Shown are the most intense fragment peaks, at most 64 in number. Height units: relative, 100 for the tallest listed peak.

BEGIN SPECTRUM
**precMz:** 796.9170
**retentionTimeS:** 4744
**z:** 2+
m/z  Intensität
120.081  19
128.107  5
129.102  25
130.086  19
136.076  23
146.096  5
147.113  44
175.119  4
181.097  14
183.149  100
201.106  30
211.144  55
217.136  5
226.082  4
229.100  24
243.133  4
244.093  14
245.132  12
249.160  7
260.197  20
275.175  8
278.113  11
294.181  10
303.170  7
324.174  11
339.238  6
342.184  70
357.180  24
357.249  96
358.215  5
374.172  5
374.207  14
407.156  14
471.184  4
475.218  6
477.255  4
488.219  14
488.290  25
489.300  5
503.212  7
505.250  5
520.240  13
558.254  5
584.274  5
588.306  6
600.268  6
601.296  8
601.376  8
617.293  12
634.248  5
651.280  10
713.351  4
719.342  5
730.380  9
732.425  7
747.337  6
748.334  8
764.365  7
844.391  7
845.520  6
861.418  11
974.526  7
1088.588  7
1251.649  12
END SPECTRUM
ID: MPIYNELMLMPLK, 0.99
Formula: C73H121N15O18S3; Backbone bonds with an ion: 10 of 12; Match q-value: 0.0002; Species: Treponema denticola; Precursor neutral mass: 1591.819 Da; Residues the ladder does not order: M1-P2, N5-E6
Annotation:
183.149: int PI-CO
357.249: y3
342.184: b3
211.144: int PI
147.113: y1
201.106: a2
129.102: y1-H2O
488.290: y4
229.100: b2
136.076: immonium Y
260.197: y2
130.086: y1-NH3
488.219: int NELM
374.207: int PIY
407.156: int YNE
244.093: int NE
520.240: int IYNE
617.293: int PIYNE
245.132: int LM
1251.649: y10
324.174: b3-H2O
278.113: int YN
861.418: b7
730.380: int PIYNEL
601.376: y5
748.334: b6
1088.588: y9
844.391: b7-NH3
339.238: y3-H2O
217.136: int LM-CO
358.215: int LML
505.250: b4
374.172: int ELM
243.133: int EL
477.255: a4
226.082: int NE-H2O

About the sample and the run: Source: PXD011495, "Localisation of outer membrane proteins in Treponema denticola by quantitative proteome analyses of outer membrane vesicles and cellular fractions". The sample analysed here came from Treponema denticola ATCC 35405. Experimental condition: strain: ATCC 35405. Proteolysis was carried out with trypsin. What were the spectra measured on? Q Exactive.